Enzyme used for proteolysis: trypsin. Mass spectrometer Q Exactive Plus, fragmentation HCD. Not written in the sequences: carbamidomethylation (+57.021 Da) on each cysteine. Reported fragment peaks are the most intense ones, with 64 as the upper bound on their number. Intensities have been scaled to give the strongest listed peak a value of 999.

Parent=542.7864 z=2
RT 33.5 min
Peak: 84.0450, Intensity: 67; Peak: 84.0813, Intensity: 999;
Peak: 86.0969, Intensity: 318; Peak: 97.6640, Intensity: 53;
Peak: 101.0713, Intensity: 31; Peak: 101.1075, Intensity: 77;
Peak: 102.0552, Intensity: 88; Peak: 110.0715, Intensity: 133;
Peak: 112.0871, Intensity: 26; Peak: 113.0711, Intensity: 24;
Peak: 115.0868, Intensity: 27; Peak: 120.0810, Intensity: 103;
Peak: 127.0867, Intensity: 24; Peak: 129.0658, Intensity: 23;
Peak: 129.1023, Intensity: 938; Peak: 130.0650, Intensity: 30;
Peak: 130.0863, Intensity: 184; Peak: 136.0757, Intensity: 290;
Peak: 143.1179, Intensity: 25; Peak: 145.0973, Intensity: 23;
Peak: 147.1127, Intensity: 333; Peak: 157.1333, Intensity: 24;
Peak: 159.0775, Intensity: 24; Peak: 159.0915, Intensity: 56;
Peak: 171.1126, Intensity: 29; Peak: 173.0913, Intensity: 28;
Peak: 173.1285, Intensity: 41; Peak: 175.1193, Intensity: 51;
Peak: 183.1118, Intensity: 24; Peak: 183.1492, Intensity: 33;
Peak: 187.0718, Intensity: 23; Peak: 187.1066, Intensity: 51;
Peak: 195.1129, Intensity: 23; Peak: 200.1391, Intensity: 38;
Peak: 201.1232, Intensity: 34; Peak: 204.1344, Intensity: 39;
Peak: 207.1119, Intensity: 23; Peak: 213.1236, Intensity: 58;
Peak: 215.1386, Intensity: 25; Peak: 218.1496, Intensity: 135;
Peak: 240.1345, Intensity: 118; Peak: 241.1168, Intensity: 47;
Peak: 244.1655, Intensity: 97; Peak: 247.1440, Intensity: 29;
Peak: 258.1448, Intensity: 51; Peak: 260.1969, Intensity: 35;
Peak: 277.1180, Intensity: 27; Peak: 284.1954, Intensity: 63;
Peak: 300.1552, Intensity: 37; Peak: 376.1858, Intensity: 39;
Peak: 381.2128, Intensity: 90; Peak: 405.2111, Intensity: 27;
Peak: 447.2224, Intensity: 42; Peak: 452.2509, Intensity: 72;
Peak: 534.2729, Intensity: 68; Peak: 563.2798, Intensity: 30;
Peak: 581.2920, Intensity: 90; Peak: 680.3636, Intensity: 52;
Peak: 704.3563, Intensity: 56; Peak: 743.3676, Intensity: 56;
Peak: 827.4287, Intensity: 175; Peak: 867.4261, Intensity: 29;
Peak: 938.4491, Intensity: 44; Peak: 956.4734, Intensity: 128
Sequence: no reliable match